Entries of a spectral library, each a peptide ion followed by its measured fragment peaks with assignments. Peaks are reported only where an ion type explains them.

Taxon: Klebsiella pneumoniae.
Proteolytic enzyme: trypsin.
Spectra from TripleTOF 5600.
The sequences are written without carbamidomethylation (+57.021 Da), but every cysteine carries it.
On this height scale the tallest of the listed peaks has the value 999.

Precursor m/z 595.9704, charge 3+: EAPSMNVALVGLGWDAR
1. (86.096 798) = Imm-L/I
2. (159.089 477) = Imm-W
3. (173.090 304) = a2
4. (175.119 304) = y1
5. (246.154 999) = y2
6. (285.154 325) = int NVA
7. (344.156 266) = y3-NH3
8. (361.189 190) = y3
9. (430.171 229) = int GWDA
10. (529.242 456) = y4-H2O
11. (587.267 115) = y5-NH3
12. (604.288 570) = y5
13. (612.246 162) = b6-H2O
14. (757.351 76) = y7-NH3
15. (774.381 765) = y7
16. (873.473 249) = y8
17. (896.414 114) = b9-NH3
18. (913.445 76) = b9
19. (986.547 228) = y9
20. (994.503 76) = b10-H2O
21. (1057.573 76) = y10
22. (1069.544 76) = b11
Chance of being right: 99%

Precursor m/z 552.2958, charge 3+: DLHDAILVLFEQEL
1. (101.071 241) = Imm-Q
2. (132.102 269) = y1
3. (366.180 462) = b3
4. (481.204 999) = b4
5. (665.318 500) = b6
6. (778.409 368) = b7
7. (877.490 384) = b8
8. (990.571 241) = b9
Chance of being right: 99%

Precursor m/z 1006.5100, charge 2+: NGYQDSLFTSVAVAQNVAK
1. (147.113 237) = y1
2. (172.072 209) = b2
3. (200.140 854) = y2-H2O
4. (201.124 329) = y2-NH3
5. (218.150 182) = y2
6. (317.217 216) = y3
7. (335.137 838) = b3
8. (431.261 204) = y4
9. (542.300 278) = y5-NH3
10. (630.358 999) = y6
11. (729.423 276) = y7
12. (800.460 732) = y8
13. (986.562 270) = y10
14. (1087.617 301) = y11
15. (1234.687 688) = y12
Chance of being right: 99%

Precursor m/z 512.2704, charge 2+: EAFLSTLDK
1. (84.046 110) = Imm-E-H2O
2. (86.096 480) = Imm-L/I
3. (102.056 127) = a1
4. (120.080 999) = Imm-F
5. (129.102 169) = y1-H2O
6. (130.087 110) = y1-NH3
7. (147.113 196) = y1
8. (171.077 85) = int ST-H2O
9. (173.092 385) = a2
10. (187.145 260) = int TL-CO
11. (189.086 154) = int ST
12. (191.118 93) = int AF-CO
13. (201.087 179) = b2
14. (215.139 59) = int TL
15. (219.111 76) = int AF
16. (244.132 76) = y2-H2O
17. (245.113 132) = y2-NH3
18. (262.138 772) = y2
19. (330.143 85) = b3-H2O
20. (348.193 51) = int FLS
21. (375.230 275) = y3
22. (417.196 127) = int STLD
23. (476.269 178) = y4
24. (545.304 62) = y5-H2O
25. (563.302 660) = y5
26. (658.377 78) = y6-H2O
27. (676.394 271) = y6
28. (823.464 76) = y7
Chance of being right: 99%